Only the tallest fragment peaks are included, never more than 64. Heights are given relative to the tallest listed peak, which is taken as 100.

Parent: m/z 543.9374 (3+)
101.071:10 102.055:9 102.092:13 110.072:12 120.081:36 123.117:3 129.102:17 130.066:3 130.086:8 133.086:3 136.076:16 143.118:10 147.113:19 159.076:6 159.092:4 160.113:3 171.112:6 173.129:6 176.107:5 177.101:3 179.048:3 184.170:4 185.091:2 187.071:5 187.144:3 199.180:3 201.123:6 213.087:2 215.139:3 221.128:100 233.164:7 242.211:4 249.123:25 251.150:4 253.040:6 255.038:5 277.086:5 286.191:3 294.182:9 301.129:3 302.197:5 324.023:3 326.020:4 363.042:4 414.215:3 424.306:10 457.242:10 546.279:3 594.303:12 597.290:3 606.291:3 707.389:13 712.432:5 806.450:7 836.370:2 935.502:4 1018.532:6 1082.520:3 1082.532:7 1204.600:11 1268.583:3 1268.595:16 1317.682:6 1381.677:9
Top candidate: TFIGEM[Oxidation]EVLHYFK [99%]
Chemical formula: C77H112N16O21S; Theoretical neutral mass: 1628.7909 Da; Explained intensity: 73%; Bond coverage: 11 of 12; Source protein: Alpha-2-macroglobulin (a2m2h, A0A8M1QLT2); Protein positions: 205-217; Precursor neutral mass: 1628.790 Da; Order not shown by the fragments: T1-F2
Marked peaks: imm(E) = 102.055; imm(H) = 110.072; imm(F) = 120.081; y1-H2O = 129.102; y1-NH3 = 130.086; imm(Y) = 136.076; int IG-CO = 143.118; y1 = 147.113; int GE-CO = 159.076; int IG = 171.112; int GE = 187.071; a2 = 221.128; b2 = 249.123; int LH = 251.150; int EM[Oxidation] = 277.086; y2 = 294.182; int HY = 301.129; int LHY = 414.215; y3 = 457.242; y4 = 594.303; y9-H2O(2+) = 597.290; y9(2+) = 606.291; y5 = 707.389; y6 = 806.450; y7 = 935.502; y8-CH4SO = 1018.532; y8 = 1082.532; y10-CH4SO = 1204.600; y10 = 1268.595; y11-CH4SO = 1317.682; y11 = 1381.677

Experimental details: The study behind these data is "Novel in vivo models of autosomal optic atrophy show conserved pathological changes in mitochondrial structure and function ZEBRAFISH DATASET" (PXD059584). The biological source of the sample is Danio rerio. Protease for the digest: trypsin. Spectra from Q Exactive. Note that fragments of known charge are reported as if singly charged.